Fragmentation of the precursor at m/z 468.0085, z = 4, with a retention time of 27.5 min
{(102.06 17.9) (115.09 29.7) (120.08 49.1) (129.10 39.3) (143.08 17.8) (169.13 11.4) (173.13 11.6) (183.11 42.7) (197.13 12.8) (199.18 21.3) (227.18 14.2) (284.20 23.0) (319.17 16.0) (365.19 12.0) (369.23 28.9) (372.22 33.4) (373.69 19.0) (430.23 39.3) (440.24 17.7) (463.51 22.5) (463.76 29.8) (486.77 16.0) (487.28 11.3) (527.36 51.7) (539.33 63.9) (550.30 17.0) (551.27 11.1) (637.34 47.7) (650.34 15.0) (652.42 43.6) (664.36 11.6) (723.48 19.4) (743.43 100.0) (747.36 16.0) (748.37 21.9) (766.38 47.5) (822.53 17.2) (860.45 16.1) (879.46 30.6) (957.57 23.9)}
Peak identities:
y3 365.19
y5 550.30
y6 637.34
y6++ 319.17
y7 766.38
y8 879.46
y8++ 440.24
y1-H2O 129.10
y7-H2O 748.37
b7-NH3 747.36
b7-H2O++ 373.69
b8-NH3 860.45
b8-H2O++ 430.23
b9-H2O++ 486.77
precursor-H2O++++ 463.51
precursor-NH3++++ 463.76
immonium E 102.06
Assignment: QVVGHGWLLLESGKMSK
Probability correct: 90%
Modified residues: none; Chemical formula: C84H137N23O23S; Precursor error: +3.8 ppm; Share of listed intensity explained: 39%

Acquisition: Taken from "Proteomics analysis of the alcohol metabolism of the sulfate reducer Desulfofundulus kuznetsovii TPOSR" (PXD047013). Sample source (organism): Desulfofundulus sp. TPOSR. Experimental condition: strain: TPOSR (DSM 110707); genome: GCF_011393055.1; material: cells; treatment: lactate (20 mM) as electron donor; time: mid-exponential phase. Protease for the digest: trypsin. Instrument: Orbitrap Exploris 480, HCD.